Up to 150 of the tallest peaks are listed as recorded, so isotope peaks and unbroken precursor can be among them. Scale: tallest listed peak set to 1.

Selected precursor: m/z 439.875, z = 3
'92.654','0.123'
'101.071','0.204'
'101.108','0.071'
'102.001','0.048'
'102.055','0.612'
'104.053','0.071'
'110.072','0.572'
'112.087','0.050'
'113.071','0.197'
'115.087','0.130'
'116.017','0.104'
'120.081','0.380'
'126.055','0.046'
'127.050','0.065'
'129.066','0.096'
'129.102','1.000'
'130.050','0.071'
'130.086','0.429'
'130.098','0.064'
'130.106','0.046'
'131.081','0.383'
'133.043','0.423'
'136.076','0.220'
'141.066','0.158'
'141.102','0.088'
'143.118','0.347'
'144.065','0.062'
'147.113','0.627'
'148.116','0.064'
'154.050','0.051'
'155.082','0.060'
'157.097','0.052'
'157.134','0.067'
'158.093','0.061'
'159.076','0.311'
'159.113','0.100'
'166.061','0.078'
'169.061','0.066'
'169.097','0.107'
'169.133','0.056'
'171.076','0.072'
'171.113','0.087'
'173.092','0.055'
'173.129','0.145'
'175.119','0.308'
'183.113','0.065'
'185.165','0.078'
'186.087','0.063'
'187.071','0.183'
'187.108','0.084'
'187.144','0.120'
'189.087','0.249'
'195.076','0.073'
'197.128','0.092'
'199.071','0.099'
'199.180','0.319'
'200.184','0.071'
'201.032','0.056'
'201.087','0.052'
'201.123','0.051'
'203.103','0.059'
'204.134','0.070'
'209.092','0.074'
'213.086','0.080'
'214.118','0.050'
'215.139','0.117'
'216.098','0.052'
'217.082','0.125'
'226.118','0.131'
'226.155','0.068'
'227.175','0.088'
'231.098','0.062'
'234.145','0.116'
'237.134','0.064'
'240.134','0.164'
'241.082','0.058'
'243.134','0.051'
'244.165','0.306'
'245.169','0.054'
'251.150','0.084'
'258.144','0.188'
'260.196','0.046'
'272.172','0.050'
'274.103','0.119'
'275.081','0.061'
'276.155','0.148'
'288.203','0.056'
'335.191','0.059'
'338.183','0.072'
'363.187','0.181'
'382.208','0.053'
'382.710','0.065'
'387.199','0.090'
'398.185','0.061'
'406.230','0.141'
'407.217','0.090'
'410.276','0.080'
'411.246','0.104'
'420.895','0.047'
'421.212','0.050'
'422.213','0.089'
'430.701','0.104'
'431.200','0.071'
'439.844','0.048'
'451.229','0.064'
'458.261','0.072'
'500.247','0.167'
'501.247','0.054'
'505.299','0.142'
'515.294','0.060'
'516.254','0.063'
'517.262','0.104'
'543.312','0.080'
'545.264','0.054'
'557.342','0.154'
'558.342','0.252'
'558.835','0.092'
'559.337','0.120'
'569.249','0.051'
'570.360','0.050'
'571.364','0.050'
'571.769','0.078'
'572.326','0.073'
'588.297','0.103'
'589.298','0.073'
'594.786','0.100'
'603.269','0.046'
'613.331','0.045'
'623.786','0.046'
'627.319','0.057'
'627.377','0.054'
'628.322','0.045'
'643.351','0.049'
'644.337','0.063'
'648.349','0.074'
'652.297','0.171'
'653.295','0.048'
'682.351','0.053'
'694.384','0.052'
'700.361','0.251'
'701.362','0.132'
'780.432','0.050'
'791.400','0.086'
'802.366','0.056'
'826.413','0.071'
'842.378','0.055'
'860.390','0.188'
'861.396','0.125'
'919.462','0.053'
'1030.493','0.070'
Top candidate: ASEGLC(+57.02)SLHSEK
Confidence: leaning
Could also be: ASEGIC(+57.02)SLHSEK - doubtful
Precursor neutral mass: 1316.603 Da
Matched peaks under the best match: 129.102 y1-18, 147.113 y1, 102.055 imm E, 110.072 imm H, 130.086 y1-17, 133.043 imm C(cam), 131.081 a2, 159.076 b2, 700.361 y6, 258.144 y2-18, 860.390 y7, 363.187 y3, 500.247 y4, 141.066 b2-18, 276.155 y2, 701.362 y6 M+1, 861.396 y7 M+1, 274.103 int SEG, 430.701 y7(2+), 338.183 int SLH, 431.200 y7(2+) M+1, 101.108 imm K, 1030.493 y9, 148.116 y1 M+1, 173.092 y3-18(2+), 842.378 y7-18, 501.247 y4 M+1, 682.351 y6-18, 623.786 y11(2+), 613.331 y5

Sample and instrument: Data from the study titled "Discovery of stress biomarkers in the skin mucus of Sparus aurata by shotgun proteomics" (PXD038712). Species sampled: Sparus aurata. Experimental condition: material: skin mucus; treatment: hypoxia. The digesting enzyme was trypsin. MS used: Q Exactive.